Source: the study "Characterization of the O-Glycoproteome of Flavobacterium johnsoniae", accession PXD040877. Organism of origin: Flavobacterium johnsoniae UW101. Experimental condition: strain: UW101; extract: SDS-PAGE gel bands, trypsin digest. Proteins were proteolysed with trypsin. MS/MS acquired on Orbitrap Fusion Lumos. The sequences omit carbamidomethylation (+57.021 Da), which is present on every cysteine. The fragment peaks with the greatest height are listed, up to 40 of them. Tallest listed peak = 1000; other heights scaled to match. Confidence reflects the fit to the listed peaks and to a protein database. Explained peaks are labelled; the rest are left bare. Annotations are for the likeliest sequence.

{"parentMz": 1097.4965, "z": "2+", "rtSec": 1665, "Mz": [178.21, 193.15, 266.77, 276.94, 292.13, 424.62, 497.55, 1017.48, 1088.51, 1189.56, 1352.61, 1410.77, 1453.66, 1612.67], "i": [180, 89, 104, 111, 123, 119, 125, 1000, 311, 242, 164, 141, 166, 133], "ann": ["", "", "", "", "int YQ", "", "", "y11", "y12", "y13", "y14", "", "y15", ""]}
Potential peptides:
- AGGTYQYTYTAPGAGCAANTAK (weak)